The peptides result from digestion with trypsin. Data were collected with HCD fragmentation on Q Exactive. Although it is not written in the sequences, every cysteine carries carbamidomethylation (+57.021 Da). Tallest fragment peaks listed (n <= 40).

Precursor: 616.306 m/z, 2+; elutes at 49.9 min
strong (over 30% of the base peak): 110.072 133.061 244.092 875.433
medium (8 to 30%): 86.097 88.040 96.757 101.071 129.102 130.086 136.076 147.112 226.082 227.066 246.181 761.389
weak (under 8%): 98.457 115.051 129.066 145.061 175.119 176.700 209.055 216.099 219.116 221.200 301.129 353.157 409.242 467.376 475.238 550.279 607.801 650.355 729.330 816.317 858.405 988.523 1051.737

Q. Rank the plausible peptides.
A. DQINSQHYVK, high, 99%

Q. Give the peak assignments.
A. y1 (147.112); y2 (246.181); y3 (409.242); y6 (761.389); y7 (875.433); y8 (988.523); b2 (244.092); y1-18 (129.102); y1-17 (130.086); y7-17 (858.405); y9-17^2 (550.279); b2-18 (226.082); b2-17 (227.066); a1 (88.040); a2 (216.099); prec-17^2 (607.801); int. HY (301.129); int. SQH (353.157); imm(L/I) (86.097); imm(Q) (101.071); imm(H) (110.072); imm(Y) (136.076)

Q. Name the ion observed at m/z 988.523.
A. m/z 988.523 = y8; the last 8 residues (INSQHYVK), charge 1+.